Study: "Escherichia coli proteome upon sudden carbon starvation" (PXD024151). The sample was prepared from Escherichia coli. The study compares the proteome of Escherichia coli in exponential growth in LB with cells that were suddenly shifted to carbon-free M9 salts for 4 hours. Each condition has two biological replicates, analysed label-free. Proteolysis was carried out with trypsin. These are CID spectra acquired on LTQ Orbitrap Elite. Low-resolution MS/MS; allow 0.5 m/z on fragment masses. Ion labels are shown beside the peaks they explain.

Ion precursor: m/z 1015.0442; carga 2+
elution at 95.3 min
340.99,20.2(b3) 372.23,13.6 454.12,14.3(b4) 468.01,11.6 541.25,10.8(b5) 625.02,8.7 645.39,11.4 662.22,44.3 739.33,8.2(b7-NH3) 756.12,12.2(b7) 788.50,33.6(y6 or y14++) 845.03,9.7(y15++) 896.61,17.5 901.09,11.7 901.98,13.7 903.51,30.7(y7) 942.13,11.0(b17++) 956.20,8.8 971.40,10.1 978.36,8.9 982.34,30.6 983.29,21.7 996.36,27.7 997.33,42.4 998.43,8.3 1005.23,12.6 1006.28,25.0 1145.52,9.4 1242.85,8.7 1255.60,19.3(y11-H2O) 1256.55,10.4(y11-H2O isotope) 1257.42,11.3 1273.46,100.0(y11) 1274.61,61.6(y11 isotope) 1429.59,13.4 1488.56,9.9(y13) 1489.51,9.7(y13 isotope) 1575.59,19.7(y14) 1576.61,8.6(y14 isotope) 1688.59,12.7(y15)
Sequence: NIILSSQPGTDDRVTWVK
Confidence in the match: 90%
PTMs: none | Calculated monoisotopic mass: 2028.0640 Da | Share of listed intensity explained: 52% | Protein's organism: Escherichia coli